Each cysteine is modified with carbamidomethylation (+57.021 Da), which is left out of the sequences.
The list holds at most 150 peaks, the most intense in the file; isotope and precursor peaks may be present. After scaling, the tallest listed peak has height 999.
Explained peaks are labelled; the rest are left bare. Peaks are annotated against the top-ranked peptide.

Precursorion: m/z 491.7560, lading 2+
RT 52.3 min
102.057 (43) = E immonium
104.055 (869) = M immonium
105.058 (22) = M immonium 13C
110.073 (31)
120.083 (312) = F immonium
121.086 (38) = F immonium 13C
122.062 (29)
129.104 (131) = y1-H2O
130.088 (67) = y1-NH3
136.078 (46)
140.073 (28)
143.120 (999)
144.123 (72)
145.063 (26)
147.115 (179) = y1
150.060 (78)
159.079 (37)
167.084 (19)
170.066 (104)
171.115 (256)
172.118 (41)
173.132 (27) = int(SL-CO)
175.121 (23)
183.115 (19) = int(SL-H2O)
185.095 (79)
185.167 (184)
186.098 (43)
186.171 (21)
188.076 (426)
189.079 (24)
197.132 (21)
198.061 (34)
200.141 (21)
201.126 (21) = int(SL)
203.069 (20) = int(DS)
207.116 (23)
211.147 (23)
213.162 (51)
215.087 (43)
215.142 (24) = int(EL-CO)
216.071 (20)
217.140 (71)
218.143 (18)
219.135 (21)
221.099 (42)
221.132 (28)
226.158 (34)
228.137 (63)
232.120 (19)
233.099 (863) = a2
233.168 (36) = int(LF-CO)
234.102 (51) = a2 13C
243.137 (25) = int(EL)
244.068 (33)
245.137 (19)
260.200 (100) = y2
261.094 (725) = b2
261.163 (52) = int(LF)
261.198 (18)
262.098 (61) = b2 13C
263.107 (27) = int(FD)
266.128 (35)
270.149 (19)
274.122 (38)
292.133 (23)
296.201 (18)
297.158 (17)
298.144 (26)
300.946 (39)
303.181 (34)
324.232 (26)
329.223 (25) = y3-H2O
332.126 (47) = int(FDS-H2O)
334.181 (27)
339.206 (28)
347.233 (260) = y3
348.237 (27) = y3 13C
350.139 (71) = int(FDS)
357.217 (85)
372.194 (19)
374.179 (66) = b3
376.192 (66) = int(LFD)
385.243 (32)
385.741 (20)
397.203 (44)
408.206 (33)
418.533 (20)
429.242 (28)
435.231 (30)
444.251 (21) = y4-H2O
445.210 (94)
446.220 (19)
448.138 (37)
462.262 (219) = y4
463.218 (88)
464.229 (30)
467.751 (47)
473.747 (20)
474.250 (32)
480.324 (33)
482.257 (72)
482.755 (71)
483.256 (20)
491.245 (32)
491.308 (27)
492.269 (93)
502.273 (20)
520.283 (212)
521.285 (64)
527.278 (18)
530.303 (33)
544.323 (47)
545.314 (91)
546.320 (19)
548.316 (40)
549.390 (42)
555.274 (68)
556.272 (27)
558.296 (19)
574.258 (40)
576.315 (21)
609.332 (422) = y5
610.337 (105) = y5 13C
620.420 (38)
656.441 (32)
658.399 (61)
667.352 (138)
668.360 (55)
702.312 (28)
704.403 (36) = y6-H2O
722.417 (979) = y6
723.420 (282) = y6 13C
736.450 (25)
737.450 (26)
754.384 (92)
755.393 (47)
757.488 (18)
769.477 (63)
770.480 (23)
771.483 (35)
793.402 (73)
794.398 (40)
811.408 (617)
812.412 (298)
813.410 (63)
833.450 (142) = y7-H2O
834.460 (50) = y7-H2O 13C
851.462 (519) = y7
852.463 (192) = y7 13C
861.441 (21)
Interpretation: MELFDSLK, probability 99%
Calculated mass: 981.4841 Da | Measured neutral mass: 981.497 Da | Residues whose order the peaks leave open: none
Another precursor seems to contribute: HGVNFM(ox)ILLEQR, charge 3, m/z 491.60; its peaks: 175.121 y1; 303.181 y2; 408.206 b4; 545.314 y4; 555.274 b5; 658.399 y5; 702.312 b6; 771.483 y6

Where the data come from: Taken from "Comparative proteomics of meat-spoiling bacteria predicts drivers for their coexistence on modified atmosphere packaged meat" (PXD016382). Experimental condition: material: bacterial cells; medium: meat simulation medium; time: exponential growth phase. Proteins were cut into peptides with trypsin. These are HCD spectra acquired on Q Exactive HF-X.